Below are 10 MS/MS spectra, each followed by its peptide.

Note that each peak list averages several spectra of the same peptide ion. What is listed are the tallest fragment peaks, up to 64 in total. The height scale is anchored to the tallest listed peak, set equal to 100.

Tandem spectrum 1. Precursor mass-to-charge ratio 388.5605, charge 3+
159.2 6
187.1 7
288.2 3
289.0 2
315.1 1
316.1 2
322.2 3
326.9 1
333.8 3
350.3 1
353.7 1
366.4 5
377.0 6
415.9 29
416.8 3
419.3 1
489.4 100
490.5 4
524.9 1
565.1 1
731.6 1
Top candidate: DAFVTELLKK, probability 99%
Chemical formula: C54H90N12O16
Calculated monoisotopic mass: 1162.6598 Da
Protein's organism: Escherichia coli
Peak identities:
159.2 → a2
187.1 → b2
366.4 → y6²⁺
415.9 → y7²⁺
489.4 → y8²⁺

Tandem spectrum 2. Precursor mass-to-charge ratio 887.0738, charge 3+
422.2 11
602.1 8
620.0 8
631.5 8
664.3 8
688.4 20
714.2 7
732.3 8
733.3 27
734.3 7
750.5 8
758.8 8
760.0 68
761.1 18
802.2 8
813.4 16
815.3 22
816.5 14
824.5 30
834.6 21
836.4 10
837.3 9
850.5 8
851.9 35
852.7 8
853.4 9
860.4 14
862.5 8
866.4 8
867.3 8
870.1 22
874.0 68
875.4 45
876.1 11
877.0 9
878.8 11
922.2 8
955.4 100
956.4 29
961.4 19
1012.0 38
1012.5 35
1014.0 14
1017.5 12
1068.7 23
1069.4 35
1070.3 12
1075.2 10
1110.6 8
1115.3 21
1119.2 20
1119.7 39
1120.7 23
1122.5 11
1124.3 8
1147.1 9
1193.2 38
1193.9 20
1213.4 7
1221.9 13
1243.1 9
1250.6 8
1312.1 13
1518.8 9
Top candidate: C[+57.0215]NFTNLYVEPGAYLSQNPHFC[+57.0215]K, probability 99%
Chemical formula: C119H171N31O35S2
Calculated monoisotopic mass: 2658.1995 Da
Protein's organism: Escherichia coli
Peak identities:
422.2 → b3
631.5 → y16-H2O³⁺
688.4 → y5
732.3 → b6-H2O
733.3 → b6-NH3
734.3 → b6-NH3 isotope
750.5 → b6
760.0 → y13²⁺
802.2 → y6
824.5 → y14²⁺
874.0 → y15²⁺
955.4 → y16²⁺
1012.0 → y17²⁺
1012.5 → b8
1017.5 → y8
1069.4 → y18²⁺
1110.6 → y19-H2O²⁺
1119.7 → y19²⁺
1193.2 → y20²⁺
1518.8 → y13

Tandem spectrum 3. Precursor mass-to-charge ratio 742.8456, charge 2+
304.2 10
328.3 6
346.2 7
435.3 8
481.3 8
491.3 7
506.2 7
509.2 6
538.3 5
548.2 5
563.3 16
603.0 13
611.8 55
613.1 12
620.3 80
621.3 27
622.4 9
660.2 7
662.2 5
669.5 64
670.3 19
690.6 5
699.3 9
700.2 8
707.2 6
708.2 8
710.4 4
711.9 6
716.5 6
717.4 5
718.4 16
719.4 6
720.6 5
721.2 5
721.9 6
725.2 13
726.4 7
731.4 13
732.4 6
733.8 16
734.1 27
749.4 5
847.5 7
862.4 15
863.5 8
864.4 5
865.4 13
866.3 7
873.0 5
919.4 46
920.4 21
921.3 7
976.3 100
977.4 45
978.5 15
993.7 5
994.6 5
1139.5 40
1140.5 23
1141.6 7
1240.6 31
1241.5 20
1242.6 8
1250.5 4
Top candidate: FPTYGGLEGGAMER, probability 99%
Chemical formula: C65H97N17O21S
Calculated monoisotopic mass: 1483.6766 Da
Protein's organism: Escherichia coli
Peak identities:
304.2 → y2
328.3 → b3-H2O
346.2 → b3
435.3 → y3
481.3 → a4
491.3 → b4-H2O
506.2 → y4
509.2 → b4
538.3 → a5
548.2 → b5-H2O
563.3 → y5
611.8 → y12-H2O²⁺
620.3 → y6
621.3 → y6 isotope
669.5 → y13²⁺
718.4 → b7-H2O
719.4 → b7-H2O isotope
731.4 → y7-H2O
732.4 → y7-H2O isotope
734.1 → precursor-H2O²⁺
749.4 → y7
847.5 → b8-H2O
862.4 → y8
863.5 → y8 isotope
865.4 → b8
866.3 → b8 isotope
919.4 → y9
920.4 → y9 isotope
976.3 → y10
977.4 → y10 isotope
1139.5 → y11
1140.5 → y11 isotope
1240.6 → y12
1241.5 → y12 isotope

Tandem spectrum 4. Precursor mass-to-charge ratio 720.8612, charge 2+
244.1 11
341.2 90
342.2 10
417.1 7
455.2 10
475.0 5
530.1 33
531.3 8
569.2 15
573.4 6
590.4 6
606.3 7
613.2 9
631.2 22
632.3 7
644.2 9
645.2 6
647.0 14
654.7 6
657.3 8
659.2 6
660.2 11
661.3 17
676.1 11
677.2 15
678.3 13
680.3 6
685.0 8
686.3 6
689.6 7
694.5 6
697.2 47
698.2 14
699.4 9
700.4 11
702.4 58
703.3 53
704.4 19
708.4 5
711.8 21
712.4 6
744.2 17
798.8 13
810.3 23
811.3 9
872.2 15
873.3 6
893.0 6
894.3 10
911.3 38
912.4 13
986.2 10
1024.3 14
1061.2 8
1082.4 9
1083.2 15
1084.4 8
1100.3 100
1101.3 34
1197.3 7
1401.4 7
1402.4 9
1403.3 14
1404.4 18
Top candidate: DGLMLTLQNNPPQ, probability 99%
Chemical formula: C61H101N17O21S
Calculated monoisotopic mass: 1439.7079 Da
Protein's organism: Escherichia coli
Peak identities:
244.1 → y2
341.2 → y3
417.1 → b4
455.2 → y4
530.1 → b5
569.2 → y5
613.2 → b6-H2O
631.2 → b6
632.3 → b6 isotope
680.3 → y6-NH3
697.2 → y6
698.2 → y6 isotope
711.8 → precursor-H2O²⁺
744.2 → b7
810.3 → y7
811.3 → y7 isotope
872.2 → b8
873.3 → b8 isotope
894.3 → y8-NH3
911.3 → y8
912.4 → y8 isotope
986.2 → b9
1024.3 → y9
1082.4 → b10-H2O
1100.3 → b10
1101.3 → b10 isotope
1197.3 → b11

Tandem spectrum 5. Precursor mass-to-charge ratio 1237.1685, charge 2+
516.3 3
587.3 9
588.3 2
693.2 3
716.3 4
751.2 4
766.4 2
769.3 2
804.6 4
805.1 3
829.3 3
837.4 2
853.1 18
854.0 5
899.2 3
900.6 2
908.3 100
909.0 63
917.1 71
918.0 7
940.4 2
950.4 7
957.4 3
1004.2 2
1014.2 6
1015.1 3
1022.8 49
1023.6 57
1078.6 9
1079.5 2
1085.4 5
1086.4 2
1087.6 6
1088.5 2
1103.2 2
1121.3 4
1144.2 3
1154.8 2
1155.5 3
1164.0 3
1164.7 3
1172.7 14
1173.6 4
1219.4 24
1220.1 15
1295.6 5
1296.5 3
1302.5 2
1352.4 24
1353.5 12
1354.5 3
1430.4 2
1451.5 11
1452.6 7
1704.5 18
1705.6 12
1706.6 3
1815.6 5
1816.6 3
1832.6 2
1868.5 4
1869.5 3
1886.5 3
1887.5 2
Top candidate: EGIEPDQPGVVGPIKQIEALQQK, probability 99%
Chemical formula: C109H181N29O36
Calculated monoisotopic mass: 2472.3224 Da
Protein's organism: Escherichia coli
Peak identities:
516.3 → y4
587.3 → y5
588.3 → y5 isotope
716.3 → y6
751.2 → b7-H2O
769.3 → b7
804.6 → y15²⁺
829.3 → y7
853.1 → y16²⁺
917.1 → y17²⁺
940.4 → y8-NH3
957.4 → y8
1004.2 → b10-H2O
1022.8 → y19²⁺
1078.6 → y20-H2O²⁺
1085.4 → y9
1086.4 → y9 isotope
1087.6 → y20²⁺
1121.3 → b11
1144.2 → y21²⁺
1172.7 → y22²⁺
1295.6 → y11
1296.5 → y11 isotope
1352.4 → y12
1353.5 → y12 isotope
1451.5 → y13
1452.6 → y13 isotope

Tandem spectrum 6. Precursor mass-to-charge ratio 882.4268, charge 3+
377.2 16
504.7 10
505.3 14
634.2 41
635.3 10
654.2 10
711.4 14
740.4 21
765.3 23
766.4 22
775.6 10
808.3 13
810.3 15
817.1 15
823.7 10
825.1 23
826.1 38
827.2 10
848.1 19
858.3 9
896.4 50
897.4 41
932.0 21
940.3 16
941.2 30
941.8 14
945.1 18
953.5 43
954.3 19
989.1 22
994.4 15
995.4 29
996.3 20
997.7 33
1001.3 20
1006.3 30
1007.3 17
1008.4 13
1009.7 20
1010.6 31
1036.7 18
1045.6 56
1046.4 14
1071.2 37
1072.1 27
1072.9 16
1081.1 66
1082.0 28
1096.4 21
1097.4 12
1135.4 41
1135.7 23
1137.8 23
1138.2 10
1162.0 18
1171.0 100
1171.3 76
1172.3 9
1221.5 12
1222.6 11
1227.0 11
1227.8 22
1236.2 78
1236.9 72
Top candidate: DGAQLAALRPEVAEQTETMEQAMR, probability 99%
Chemical formula: C108H181N33O40S2
Calculated monoisotopic mass: 2644.2585 Da
Protein's organism: Escherichia coli
Peak identities:
377.2 → y3
505.3 → y4
634.2 → y5
635.3 → y5 isotope
711.4 → b14²⁺
740.4 → b8
765.3 → y6
775.6 → b15²⁺
826.1 → b16²⁺
896.4 → b9
932.0 → b18-H2O²⁺
941.2 → b18²⁺
953.5 → y16²⁺
995.4 → y8
996.3 → y8 isotope
1006.3 → b19²⁺
1045.6 → y18²⁺
1071.2 → b20²⁺
1081.1 → y19²⁺
1096.4 → y9
1097.4 → y9 isotope
1135.4 → b21²⁺
1137.8 → y20²⁺
1171.0 → b22²⁺
1221.5 → b12
1222.6 → b12 isotope
1236.2 → b23²⁺
1236.9 → y22²⁺

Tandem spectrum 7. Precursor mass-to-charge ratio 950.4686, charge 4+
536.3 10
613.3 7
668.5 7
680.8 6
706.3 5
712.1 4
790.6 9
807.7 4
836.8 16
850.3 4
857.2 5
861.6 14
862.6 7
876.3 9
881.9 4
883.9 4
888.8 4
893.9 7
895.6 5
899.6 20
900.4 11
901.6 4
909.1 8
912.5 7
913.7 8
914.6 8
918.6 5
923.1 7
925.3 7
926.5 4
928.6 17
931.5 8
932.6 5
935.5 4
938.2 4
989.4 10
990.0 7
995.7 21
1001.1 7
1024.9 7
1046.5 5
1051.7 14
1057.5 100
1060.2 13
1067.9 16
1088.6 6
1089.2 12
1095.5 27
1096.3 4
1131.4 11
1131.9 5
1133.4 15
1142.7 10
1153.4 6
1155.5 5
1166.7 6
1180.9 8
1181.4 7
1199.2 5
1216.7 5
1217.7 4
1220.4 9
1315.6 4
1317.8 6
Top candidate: FGPTNIWDTAAGHAVAAAAGAHVHDWQGKPLDYTPR, probability 98%
Chemical formula: C172H248N50O49
Calculated monoisotopic mass: 3797.8451 Da
Protein's organism: Escherichia coli
Peak identities:
536.3 → y4
613.3 → b6-NH3
861.6 → y7
862.6 → y7 isotope
899.6 → y26³⁺
931.5 → b8
932.6 → b8 isotope
1046.5 → y9
1057.5 → y30³⁺
1060.2 → y19²⁺
1095.5 → y20²⁺
1131.4 → y21²⁺
1220.4 → b25²⁺

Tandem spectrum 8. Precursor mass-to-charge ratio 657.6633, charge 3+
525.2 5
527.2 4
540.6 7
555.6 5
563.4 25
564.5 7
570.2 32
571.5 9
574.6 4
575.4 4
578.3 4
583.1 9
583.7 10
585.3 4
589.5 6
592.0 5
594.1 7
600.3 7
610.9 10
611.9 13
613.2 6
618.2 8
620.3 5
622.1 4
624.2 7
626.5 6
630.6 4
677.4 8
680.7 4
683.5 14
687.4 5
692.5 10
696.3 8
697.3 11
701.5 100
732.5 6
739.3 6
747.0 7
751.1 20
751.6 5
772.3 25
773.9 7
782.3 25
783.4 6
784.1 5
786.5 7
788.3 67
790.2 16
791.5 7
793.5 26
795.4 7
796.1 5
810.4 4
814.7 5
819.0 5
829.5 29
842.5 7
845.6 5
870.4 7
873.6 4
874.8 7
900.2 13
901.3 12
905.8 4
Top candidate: GDQVAVMANGQAPGLPNGFK, probability 90%
Chemical formula: C85H135N25O27S
Calculated monoisotopic mass: 1969.9680 Da
Protein's organism: Escherichia coli
Peak identities:
570.2 → b6
701.5 → y14²⁺
751.1 → y15²⁺
772.3 → b8
829.5 → y8
900.2 → y18²⁺ or y9

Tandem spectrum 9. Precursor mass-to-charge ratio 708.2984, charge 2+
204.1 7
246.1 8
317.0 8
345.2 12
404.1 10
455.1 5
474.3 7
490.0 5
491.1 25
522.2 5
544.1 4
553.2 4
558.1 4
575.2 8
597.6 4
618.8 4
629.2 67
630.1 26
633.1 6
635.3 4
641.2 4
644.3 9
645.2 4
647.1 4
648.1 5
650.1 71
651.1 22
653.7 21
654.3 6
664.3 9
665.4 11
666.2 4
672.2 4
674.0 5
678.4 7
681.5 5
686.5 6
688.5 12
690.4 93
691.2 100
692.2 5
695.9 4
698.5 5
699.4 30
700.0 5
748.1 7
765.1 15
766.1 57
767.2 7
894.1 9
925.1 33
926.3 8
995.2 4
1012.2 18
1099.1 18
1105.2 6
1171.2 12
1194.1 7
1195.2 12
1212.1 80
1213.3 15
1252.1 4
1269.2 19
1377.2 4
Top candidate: FYPNQDC[+57.0215]SSLGQ, probability 99%
Chemical formula: C60H86N16O22S
Calculated monoisotopic mass: 1414.5823 Da
Protein's organism: Escherichia coli
Peak identities:
204.1 → y2
317.0 → y3
404.1 → y4
491.1 → y5
522.2 → b4
650.1 → b5
699.4 → precursor-H2O²⁺
765.1 → b6
766.1 → y7
767.2 → y7 isotope
894.1 → y8
925.1 → b7
995.2 → b8-NH3
1012.2 → b8
1099.1 → b9
1105.2 → y10
1195.2 → b10-NH3
1212.1 → b10
1269.2 → b11

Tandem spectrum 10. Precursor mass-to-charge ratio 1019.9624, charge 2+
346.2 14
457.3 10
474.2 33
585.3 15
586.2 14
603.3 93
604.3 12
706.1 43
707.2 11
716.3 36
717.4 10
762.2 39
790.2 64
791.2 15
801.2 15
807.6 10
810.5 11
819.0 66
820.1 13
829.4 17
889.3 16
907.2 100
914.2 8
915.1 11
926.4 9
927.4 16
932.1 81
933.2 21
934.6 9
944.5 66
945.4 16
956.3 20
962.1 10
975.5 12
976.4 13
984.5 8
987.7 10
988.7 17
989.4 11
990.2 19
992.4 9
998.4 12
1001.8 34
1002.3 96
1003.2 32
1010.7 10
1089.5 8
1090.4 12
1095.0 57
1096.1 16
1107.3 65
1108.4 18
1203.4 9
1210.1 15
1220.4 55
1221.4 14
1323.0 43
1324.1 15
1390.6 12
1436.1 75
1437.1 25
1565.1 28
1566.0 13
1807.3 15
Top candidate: C[+39.9949]FEDNGLLYDLLEQNGR, probability 99%
Calculated monoisotopic mass: 2037.9102 Da
Protein's organism: Escherichia coli
Peak identities:
346.2 → y3
474.2 → y4
585.3 → y5-H2O
603.3 → y5
604.3 → y5 isotope
706.1 → b6
707.2 → b6 isotope
716.3 → y6
717.4 → y6 isotope
801.2 → b7-H2O
810.5 → y14²⁺
819.0 → b7
820.1 → b7 isotope
829.4 → y7
914.2 → b8-H2O
926.4 → y8-H2O
927.4 → y8-NH3
932.1 → b8
933.2 → b8 isotope
944.5 → y8
945.4 → y8 isotope
1010.7 → precursor-H2O²⁺
1089.5 → y9-H2O
1090.4 → y9-NH3
1107.3 → y9
1108.4 → y9 isotope
1203.4 → y10-NH3
1220.4 → y10
1221.4 → y10 isotope
1390.6 → y12

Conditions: Sample species: Escherichia coli. Fragment ions were generated by CID. Fragment tolerance: 0.5 m/z.